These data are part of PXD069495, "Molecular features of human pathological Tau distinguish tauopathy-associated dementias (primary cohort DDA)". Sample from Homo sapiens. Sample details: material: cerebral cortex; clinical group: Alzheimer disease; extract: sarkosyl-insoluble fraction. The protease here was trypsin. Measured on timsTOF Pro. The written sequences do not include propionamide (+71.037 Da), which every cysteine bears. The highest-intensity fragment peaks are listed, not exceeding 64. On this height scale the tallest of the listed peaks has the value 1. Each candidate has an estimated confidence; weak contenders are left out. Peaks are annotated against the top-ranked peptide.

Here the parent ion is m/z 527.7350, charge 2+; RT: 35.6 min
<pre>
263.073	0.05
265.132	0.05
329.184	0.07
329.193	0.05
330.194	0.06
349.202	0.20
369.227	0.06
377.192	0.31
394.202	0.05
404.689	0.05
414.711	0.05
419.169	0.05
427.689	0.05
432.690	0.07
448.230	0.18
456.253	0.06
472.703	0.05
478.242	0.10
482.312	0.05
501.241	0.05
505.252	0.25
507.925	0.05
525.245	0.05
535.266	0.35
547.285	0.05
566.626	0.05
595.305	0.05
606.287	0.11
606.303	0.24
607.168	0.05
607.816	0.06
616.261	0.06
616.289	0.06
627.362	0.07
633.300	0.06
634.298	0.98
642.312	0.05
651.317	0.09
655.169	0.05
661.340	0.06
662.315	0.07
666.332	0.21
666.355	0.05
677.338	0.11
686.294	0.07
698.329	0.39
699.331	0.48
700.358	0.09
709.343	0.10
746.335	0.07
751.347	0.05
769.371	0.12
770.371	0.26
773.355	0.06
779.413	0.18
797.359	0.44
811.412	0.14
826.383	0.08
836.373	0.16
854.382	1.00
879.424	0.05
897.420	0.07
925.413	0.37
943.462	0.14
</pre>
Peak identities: y3 at 377.19; y4 at 505.25; y5 at 634.30; y6 at 797.36; y7 at 925.41; y5-H2O at 616.29
Sequences that fit:
1. EQYEQMAR	99%
PTMs: none
Chemical formula: C43H67N13O16S
Calculated monoisotopic mass: 1053.4549 Da
Mass error: +0.5 ppm
Intensity explained: 26%
Bonds covered: 5 of 7
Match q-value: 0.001
Protein: BAH and coiled-coil domain-containing protein 1 (BAHCC1, Q9P281)
Location: 2598-2605
Stretches of unproven order: M6-R8